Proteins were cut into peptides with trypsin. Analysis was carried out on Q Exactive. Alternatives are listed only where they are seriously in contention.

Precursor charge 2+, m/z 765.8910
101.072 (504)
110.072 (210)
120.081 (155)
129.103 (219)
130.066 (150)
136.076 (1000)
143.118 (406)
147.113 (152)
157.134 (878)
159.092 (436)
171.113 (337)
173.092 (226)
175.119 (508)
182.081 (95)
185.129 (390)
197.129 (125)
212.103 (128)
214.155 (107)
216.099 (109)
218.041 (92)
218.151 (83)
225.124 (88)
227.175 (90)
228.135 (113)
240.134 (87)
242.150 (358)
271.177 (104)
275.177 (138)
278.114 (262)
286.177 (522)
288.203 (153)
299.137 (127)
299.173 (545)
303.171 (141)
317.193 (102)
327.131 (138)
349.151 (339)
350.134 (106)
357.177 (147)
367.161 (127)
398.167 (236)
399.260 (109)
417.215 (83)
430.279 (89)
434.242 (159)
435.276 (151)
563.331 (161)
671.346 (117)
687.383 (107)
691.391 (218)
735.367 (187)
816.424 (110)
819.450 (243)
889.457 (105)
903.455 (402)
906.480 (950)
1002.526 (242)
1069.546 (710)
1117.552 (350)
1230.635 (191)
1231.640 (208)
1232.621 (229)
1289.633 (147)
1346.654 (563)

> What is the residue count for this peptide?
Residues: 13.

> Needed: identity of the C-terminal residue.
Arginine, symbol R.

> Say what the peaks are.
175.12: y1; 288.20: y2; 435.28: y3; 563.33: y4; 691.39: y5; 819.45: y6; 906.48: y7; 1069.55: y8; 1232.62: y9; 1289.63: y10; 1346.65: y11; 185.13: b2; 242.15: b3; 299.17: b4; 271.18: y2-NH3; 889.46: y7-NH3; 157.13: a2; 214.16: a3; 143.12: internal LG-CO; 171.11: internal LG; 216.10: internal SQ; 228.14: internal LGG; 278.11: internal GGY; 101.07: immonium Q; 120.08: immonium F; 136.08: immonium Y

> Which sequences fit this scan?
ALGGYYSQQQFLR
ID confidence: very strong

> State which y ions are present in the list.
y1, y2, y3, y4, y5, y6, y7, y8, y9, y10 and y11.